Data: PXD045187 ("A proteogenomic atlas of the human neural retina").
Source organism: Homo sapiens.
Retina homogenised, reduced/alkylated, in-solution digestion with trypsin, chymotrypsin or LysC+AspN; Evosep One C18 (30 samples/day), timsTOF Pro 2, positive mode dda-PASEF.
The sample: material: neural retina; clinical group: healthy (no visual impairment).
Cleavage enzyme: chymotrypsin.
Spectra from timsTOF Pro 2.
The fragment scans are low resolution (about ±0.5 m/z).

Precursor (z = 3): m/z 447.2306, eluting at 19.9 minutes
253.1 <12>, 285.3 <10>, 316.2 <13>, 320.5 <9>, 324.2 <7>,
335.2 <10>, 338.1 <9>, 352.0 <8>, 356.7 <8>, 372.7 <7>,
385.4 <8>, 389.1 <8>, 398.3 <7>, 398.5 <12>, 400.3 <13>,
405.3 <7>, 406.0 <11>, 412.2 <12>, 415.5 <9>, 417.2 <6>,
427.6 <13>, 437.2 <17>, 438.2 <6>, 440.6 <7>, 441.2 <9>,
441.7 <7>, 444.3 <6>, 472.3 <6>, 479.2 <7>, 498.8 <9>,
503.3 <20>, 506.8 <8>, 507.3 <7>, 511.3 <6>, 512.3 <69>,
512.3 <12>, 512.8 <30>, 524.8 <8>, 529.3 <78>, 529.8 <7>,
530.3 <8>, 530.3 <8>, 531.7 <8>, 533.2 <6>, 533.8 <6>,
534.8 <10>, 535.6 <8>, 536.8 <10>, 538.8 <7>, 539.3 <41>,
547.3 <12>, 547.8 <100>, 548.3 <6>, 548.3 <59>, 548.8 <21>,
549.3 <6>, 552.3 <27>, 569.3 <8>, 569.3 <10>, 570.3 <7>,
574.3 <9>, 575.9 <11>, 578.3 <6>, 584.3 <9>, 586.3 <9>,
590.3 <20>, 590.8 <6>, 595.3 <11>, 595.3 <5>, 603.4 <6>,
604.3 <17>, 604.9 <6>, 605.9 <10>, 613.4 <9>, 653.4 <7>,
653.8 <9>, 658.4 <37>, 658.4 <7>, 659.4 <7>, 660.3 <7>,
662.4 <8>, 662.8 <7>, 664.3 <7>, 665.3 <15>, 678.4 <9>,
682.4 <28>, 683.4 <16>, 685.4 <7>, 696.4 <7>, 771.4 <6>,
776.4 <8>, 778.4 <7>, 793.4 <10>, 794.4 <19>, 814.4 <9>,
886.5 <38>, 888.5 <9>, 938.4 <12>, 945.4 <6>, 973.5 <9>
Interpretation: KAISEELDHALN (confidence 99%)
PTMs: none
Molecular formula: C57H94N16O21
Theoretical neutral mass: 1338.6779 Da
Error: -5.9 ppm
Explained intensity: 36%
Cleavage: one end was not made by the enzyme
Residues the ladder does not order: K1-S4
Assignments: 285.3 (a3 or y5++), 400.3 (b4), 437.2 (y4-NH3), 438.2 (y4-NH3 isotope), 511.3 (b5-H2O), 512.3 (b9++), 529.3 (b5), 547.8 (b10++), 552.3 (y5-NH3), 569.3 (y5), 604.3 (b11++), 658.4 (b6), 682.4 (y6), 683.4 (y6 isotope), 771.4 (b7), 886.5 (b8)